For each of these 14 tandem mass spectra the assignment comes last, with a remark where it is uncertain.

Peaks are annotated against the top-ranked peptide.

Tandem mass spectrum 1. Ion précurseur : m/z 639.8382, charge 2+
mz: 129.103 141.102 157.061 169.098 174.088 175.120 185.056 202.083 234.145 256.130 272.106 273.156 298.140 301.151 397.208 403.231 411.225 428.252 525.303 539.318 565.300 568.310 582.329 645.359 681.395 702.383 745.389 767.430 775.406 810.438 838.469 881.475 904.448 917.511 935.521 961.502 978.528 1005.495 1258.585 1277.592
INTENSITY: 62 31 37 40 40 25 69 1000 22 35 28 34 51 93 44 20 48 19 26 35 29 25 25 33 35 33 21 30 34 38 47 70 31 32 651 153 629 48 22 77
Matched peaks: 129.103: y1-H2O | 141.102: internal PA-CO | 169.098: internal PA | 174.088: a2 | 185.056: b2-NH3 | 202.083: b2 | 234.145: y2 | 273.156: a3 | 298.140: internal PAE | 301.151: b3 | 397.208: y3 | 411.225: internal PAEL | 568.310: y4 | 582.329: internal PAELK(carb) | 681.395: y5 | 745.389: internal PAELK(carb)Y | 810.438: y6 | 881.475: y7 | 961.502: y8-NH3 | 978.528: y8
Assignment: SNVPAELK(carb)YSK
Estimated probability: 90%

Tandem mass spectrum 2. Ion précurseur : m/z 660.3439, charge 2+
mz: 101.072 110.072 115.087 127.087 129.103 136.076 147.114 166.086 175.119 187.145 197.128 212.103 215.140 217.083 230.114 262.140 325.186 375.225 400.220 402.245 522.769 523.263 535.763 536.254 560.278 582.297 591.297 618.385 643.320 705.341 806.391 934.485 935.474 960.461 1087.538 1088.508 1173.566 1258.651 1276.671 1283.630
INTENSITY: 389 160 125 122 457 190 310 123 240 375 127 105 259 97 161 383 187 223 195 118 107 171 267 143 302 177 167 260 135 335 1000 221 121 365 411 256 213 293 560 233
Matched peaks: 101.072: Imm-Q | 129.103: y1-H2O | 147.114: y1 | 187.145: a2 | 197.128: b2-H2O | 212.103: internal TQ-H2O | 215.140: b2 | 217.083: internal SE | 230.114: internal TQ | 262.140: y2 | 325.186: b3-H2O | 375.225: y3 | 591.297: y5 | 705.341: y6 | 806.391: y7 | 960.461: y8-NH3 | 1087.538: y9-H2O | 1088.508: y9-NH3 | 1173.566: b10
Assignment: LTQK(carb)TNSEIDK
Estimated probability: 85%

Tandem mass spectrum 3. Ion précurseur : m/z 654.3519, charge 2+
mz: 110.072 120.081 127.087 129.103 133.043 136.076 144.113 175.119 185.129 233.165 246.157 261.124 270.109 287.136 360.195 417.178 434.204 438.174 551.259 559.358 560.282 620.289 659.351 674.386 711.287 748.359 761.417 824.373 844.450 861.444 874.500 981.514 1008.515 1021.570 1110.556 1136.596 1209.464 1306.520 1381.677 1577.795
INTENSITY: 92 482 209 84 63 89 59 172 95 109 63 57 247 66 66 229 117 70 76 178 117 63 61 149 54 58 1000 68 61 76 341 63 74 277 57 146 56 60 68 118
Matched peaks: 120.081: Imm-F | 144.113: a1 | 175.119: y1 | 185.129: internal LA | 246.157: y2 | 270.109: b2-NH3 | 287.136: b2 | 417.178: b3-NH3 | 434.204: b3 | 559.358: y5 | 674.386: y6 | 761.417: y7 | 874.500: y8 | 1021.570: y9 | 1136.596: y10
Assignment: K(carb)DFISDSILAR
Estimated probability: 50%
Next best: (carb)-KDFISDSILAR (40%)
Same sequence; the site is what is uncertain.

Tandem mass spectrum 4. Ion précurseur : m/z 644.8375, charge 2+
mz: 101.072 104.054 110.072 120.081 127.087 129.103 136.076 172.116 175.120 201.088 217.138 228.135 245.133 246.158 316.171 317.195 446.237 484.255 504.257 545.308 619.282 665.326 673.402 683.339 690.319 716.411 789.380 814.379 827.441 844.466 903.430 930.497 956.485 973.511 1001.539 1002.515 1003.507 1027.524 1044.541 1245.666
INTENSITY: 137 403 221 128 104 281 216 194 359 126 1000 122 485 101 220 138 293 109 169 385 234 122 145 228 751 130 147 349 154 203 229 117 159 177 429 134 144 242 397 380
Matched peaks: 101.072: Imm-Q | 104.054: Imm-M | 175.120: y1 | 201.088: internal AE | 217.138: a2 | 245.133: b2 | 246.158: y2 | 316.171: b3 | 317.195: y3 | 446.237: y4 | 545.308: y5 | 716.411: y6 | 827.441: y7-NH3 | 844.466: y7 | 956.485: y8-NH3 | 973.511: y8 | 1027.524: y9-NH3 | 1044.541: y9
Assignment: MLAEQK(carb)VEAAR
Estimated probability: 90%

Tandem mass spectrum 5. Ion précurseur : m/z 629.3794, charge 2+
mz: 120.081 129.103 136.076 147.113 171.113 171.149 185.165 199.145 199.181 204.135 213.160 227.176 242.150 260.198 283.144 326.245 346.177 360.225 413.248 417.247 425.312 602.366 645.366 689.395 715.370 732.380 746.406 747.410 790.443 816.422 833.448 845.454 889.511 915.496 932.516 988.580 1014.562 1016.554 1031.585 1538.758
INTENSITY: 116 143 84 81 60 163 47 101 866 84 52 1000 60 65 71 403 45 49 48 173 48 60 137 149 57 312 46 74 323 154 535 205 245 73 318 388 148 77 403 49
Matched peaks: 129.103: y1-H2O | 147.113: y1 | 171.149: internal VV-CO | 185.165: internal IV-CO | 199.145: internal VV | 199.181: a2 | 204.135: y2 | 213.160: internal IV | 227.176: b2 | 326.245: b3 | 360.225: y4 | 417.247: y5 | 425.312: b4 | 645.366: y7 | 715.370: y8-NH3 | 816.422: y9-NH3 | 833.448: y9 | 915.496: y10-NH3 | 932.516: y10 | 1014.562: y11-NH3 | 1031.585: y11
Assignment: IIVVTSGK(carb)GGVGK
Estimated probability: 80%

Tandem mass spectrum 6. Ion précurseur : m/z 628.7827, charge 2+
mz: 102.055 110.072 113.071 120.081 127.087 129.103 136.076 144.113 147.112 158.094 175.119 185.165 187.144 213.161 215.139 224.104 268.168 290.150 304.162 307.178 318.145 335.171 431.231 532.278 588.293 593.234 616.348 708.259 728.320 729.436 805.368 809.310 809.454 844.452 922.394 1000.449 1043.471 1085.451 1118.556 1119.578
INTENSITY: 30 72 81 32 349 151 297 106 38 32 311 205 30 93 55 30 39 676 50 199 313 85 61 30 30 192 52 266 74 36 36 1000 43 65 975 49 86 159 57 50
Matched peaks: 102.055: Imm-E | 136.076: Imm-Y | 144.113: a1 | 158.094: y1-NH3 | 175.119: y1 | 187.144: internal IT-CO | 215.139: internal IT | 304.162: y2 | 307.178: a2 | 318.145: b2-NH3 | 335.171: b2 | 431.231: b3-NH3 | 532.278: b4-NH3 | 593.234: y4 | 708.259: y5 | 809.310: y6 | 922.394: y7 | 1085.451: y8
Assignment: K(carb)YITDC(cam)EER
Estimated probability: 75%
Next best: (carb)-KYITDC(cam)EER (15%)
Same sequence; the site is what is uncertain.

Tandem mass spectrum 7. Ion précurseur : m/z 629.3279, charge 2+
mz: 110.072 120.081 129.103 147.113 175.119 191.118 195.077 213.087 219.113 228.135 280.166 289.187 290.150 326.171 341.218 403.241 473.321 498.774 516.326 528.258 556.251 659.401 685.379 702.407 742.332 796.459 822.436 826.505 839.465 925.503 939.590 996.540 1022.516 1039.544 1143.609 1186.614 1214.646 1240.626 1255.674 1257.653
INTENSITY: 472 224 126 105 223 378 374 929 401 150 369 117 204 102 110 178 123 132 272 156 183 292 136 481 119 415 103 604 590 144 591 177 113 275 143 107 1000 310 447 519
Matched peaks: 110.072: Imm-H | 120.081: Imm-F | 175.119: y1 | 191.118: a2 | 219.113: b2 | 290.150: b3 | 403.241: y3 | 516.326: y4 | 528.258: a5 | 556.251: b5 | 685.379: y5-NH3 | 702.407: y5 | 742.332: b6 | 822.436: y6-NH3 | 839.465: y6 | 1022.516: y8-NH3 | 1039.544: y8 | 1186.614: y9 | 1257.653: precursor
Assignment: AFAEHWLGK(carb)R
Estimated probability: 90%

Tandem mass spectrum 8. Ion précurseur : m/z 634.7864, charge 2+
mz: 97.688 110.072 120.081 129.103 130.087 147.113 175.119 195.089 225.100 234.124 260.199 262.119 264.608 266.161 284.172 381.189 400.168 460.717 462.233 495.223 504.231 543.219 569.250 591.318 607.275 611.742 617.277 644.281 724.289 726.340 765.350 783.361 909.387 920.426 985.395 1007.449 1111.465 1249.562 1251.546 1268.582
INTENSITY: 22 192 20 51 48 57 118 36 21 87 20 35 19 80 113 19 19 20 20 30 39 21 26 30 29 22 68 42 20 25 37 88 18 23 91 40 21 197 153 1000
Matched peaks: 110.072: Imm-H | 120.081: Imm-F | 129.103: y1-H2O | 130.087: y1-NH3 | 147.113: y1 | 234.124: a2 | 262.119: b2 | 266.161: y2-H2O | 284.172: y2 | 381.189: y3-H2O | 460.717: y8^2 | 495.223: y9-H2O^2 | 504.231: y9^2 | 569.250: y10-NH3^2 | 607.275: y5-H2O | 644.281: b6 | 726.340: y6 | 765.350: y7-H2O | 783.361: y7 | 920.426: y8 | 985.395: b9 | 1007.449: y9
Assignment: NFSHGTPEDHK
Estimated probability: 99%

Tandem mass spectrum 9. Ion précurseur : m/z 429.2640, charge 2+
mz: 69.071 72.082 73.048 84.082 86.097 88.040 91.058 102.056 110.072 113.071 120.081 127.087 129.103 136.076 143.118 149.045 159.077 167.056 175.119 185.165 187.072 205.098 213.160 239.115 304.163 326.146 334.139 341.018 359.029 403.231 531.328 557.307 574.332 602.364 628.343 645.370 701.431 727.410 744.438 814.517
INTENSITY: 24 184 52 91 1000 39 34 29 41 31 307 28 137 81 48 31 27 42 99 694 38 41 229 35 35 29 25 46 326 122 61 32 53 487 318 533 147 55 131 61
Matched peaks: 72.082: Imm-V | 86.097: Imm-L/I | 102.056: Imm-E | 175.119: y1 | 185.165: a2 | 213.160: b2 | 304.163: y2 | 403.231: y3 | 557.307: y4-NH3 | 574.332: y4 | 628.343: y5-NH3 | 645.370: y5 | 727.410: y6-NH3 | 744.438: y6
Assignment: IVAK(carb)VER
Estimated probability: 90%

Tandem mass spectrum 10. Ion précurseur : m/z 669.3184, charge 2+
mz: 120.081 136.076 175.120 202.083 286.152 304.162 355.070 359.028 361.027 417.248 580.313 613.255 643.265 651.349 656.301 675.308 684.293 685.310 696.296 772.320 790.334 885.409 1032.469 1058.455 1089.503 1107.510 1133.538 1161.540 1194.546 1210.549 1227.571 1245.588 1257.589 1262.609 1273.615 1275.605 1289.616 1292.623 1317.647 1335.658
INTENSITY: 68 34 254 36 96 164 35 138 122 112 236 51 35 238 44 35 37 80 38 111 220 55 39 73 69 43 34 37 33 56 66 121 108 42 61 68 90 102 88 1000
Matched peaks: 120.081: Imm-F | 136.076: Imm-Y | 175.120: y1 | 286.152: y2-H2O | 304.162: y2 | 417.248: y3 | 580.313: y4 | 651.349: y5 | 772.320: y6-H2O | 790.334: y6 | 885.409: y7-H2O | 1032.469: y8-H2O
Assignment: VSTFLDAYIER, carrying an aluminium ion in place of three protons (+23.958 Da) at an undetermined site
Estimated probability: 90%

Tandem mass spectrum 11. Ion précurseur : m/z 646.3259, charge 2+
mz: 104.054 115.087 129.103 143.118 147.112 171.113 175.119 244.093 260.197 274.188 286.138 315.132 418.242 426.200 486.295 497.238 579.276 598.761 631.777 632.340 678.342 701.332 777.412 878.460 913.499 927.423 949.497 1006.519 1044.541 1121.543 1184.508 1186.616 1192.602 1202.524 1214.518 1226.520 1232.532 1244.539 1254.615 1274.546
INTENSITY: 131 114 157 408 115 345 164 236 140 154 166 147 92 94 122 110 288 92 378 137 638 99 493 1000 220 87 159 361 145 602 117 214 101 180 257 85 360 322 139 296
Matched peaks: 143.118: a2 | 171.113: b2 | 175.119: y1 | 244.093: internal ADG | 286.138: b3 | 315.132: internal ADGA | 497.238: b6-H2O | 579.276: y5 | 678.342: y6 | 777.412: y7 | 878.460: y8 | 949.497: y9 | 1006.519: y10 | 1121.543: y11
Assignment: VADGATVVS(fo)TSTR
Estimated probability: 25%
Next best: VADGATVVSTS(fo)TR (25%); VADGATVVST(fo)STR (20%); VADGATVVSTST(fo)R (20%)
Same sequence; the site is what is uncertain.

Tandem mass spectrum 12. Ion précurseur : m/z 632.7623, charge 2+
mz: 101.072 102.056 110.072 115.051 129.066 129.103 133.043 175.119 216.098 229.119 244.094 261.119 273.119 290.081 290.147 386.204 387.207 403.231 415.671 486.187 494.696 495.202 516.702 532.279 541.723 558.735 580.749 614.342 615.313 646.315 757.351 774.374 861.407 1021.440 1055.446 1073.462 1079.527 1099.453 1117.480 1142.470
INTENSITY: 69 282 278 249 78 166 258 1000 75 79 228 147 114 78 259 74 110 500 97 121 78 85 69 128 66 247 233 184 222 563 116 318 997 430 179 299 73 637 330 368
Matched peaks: 101.072: Imm-Q | 102.056: Imm-E | 115.051: b2 | 133.043: Imm-C(cam) | 175.119: y1 | 216.098: a3 | 229.119: internal ID | 244.094: b3 | 273.119: y2-NH3 | 290.081: internal EC(cam) | 290.147: y2 | 386.204: y3-NH3 | 403.231: y3 | 532.279: y4 | 646.315: y5 | 757.351: y6-NH3 | 774.374: y6 | 861.407: y7 | 1021.440: y8
Assignment: GGEC(cam)SQNEIDR
Estimated probability: 99%

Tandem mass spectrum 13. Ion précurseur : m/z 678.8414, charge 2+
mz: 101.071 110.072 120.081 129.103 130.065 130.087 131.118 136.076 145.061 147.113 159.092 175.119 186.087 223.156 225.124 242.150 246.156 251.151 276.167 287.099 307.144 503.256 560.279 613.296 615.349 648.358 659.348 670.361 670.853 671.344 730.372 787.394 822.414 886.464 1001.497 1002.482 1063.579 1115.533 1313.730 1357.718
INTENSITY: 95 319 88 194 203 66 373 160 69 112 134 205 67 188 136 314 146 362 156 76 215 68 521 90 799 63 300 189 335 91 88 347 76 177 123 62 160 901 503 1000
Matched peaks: 101.071: Imm-Q | 175.119: y1 | 225.124: b2-NH3 | 242.150: b2 | 276.167: y2 | 613.296: y10-H2O^2 | 615.349: y5 | 787.394: y6 | 886.464: y7 | 1001.497: y8 | 1115.533: y9
Assignment: LQNDVD(cam)PIETR
Estimated probability: 75%

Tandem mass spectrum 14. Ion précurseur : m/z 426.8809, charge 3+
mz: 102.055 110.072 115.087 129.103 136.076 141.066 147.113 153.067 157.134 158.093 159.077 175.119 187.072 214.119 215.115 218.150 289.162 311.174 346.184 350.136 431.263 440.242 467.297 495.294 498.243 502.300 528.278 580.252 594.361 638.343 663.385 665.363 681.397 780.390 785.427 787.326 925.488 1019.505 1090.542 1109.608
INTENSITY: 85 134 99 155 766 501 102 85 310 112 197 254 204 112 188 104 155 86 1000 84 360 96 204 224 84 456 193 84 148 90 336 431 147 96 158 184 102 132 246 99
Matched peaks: 158.093: y1-NH3 | 175.119: y1 | 215.115: y2-NH3 | 289.162: y3 | 346.184: y4 | 580.252: y6 | 785.427: y9-CH4SO
Assignment: (cam)-ALGMAVVSM(ox)GGGR
Estimated probability: 35%

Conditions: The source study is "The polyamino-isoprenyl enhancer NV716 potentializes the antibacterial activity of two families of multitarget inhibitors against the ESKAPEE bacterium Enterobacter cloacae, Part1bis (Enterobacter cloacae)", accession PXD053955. The origin of the sample is Enterobacter cloacae. Proteolysis was carried out with trypsin. MS/MS acquired on Q Exactive Plus. Fragment m/z values are singly charged equivalents where a charge could be assigned, and as recorded otherwise.